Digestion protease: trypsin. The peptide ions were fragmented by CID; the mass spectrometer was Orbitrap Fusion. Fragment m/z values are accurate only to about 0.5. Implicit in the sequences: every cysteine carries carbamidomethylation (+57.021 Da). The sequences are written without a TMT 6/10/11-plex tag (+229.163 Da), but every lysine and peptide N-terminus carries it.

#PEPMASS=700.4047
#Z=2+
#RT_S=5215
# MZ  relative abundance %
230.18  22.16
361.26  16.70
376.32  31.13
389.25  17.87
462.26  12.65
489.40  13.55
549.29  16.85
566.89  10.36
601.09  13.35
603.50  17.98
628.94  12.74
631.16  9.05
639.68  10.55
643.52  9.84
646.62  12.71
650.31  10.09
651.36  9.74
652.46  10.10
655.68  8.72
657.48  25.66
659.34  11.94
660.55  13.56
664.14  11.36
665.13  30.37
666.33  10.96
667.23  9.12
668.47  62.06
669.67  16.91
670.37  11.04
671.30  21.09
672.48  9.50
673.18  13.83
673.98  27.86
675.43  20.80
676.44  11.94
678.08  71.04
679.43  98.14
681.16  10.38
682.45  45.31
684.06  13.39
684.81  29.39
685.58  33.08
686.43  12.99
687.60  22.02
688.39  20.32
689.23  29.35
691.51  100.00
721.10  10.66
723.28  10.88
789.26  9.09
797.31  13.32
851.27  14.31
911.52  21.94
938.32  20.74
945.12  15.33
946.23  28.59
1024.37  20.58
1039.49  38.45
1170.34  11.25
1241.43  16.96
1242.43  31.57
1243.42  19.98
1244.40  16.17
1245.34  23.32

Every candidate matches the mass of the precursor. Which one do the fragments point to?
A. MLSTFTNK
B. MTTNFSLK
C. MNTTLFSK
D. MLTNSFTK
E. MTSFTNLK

MTSFTNLK, choice E. The b and y ions that match come to 4 for A, 9 for B, 5 for C, 5 for D and 12 for E.

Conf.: 98%
Fragment annotation: {"y1": 376.32, "y2": 489.40, "y3": 603.50, "y5": 851.27, "y6": 938.32, "y7": 1039.49, "b1": 361.26, "b2": 462.26, "b3": 549.29, "b5": 797.31, "b6": 911.52, "b7": 1024.37, "precursor-H2O 2+": 691.51}